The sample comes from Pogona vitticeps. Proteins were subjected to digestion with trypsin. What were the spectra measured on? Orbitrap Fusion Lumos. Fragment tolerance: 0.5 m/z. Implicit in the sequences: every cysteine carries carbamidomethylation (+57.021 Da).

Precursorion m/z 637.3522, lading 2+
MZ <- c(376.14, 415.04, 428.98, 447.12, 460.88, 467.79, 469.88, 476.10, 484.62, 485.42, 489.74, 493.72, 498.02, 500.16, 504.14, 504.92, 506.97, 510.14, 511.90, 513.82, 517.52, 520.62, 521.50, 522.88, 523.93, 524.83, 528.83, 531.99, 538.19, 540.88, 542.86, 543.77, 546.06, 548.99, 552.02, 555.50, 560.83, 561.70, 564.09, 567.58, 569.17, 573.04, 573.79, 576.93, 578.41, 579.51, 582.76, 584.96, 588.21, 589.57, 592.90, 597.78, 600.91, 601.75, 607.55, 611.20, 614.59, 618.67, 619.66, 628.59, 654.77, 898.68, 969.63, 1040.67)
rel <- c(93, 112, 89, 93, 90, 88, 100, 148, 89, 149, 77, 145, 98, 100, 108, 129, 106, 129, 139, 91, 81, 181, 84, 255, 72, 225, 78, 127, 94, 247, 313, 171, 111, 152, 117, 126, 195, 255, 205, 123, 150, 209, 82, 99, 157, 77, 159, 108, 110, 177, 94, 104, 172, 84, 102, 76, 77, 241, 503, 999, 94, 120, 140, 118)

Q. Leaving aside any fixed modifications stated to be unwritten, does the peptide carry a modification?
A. Nope.

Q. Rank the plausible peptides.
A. QQRQAASKAASK - strong, 90%

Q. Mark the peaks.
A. y4 376.14; y5 504.14; b9 969.63; b10 1040.67; precursor-H2O++ 628.59